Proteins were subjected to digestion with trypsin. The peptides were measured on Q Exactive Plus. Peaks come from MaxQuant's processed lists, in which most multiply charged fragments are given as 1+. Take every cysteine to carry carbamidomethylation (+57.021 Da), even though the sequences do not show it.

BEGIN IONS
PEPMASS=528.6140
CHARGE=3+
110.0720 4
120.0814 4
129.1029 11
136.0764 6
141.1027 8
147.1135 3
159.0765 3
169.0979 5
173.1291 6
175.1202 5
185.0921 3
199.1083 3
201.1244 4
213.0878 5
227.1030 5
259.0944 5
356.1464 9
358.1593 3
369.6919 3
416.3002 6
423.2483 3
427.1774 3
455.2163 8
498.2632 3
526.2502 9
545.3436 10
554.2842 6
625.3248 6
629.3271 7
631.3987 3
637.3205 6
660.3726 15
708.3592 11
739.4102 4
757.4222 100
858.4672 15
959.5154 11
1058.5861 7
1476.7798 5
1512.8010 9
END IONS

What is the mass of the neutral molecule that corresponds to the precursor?
1582.820 Da, i.e. (m/z − 1.00728) × 3.

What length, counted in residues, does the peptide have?
Residue count: 14.

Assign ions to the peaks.
147.1135,y1+ +K
416.3002,y3+ +IR
545.3436,y4+ +E
660.3726,y5+ +D
757.4222,y6+ +P
858.4672,y7+ +T
959.5154,y8+ +T
1058.5861,y9+ +V
708.3592,y12++ +EEV
1512.8010,y13+ +P
169.0979,b2+ +AP
427.1774,b4+ +EE
526.2502,b5+ +V
625.3248,b6+ +V
129.1029,y1-H2O+
739.4102,y6-H2O+
141.1027,a2+
173.1291,internal VT-CO
185.0921,internal PD-CO
199.1083,internal TP
201.1244,internal VT
213.0878,internal PD
227.1030,internal PE
259.0944,internal EE
356.1464,internal PEE
358.1593,internal EEV
455.2163,internal PEEV
554.2842,internal PEEVV

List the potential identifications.
#1 APEEVVTTPDEIRK (near certain)

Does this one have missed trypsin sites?
Missed after R13; count 1.

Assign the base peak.
Assignment for m/z 757.4222: y6+, i.e. the last 6 residues (PDEIRK), charge 1+.

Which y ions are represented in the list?
y1, y3, y4, y5, y6, y7, y8, y9, y12 and y13.

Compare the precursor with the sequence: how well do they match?
The theoretical m/z is 528.6140, which gives an error of -0.1 ppm.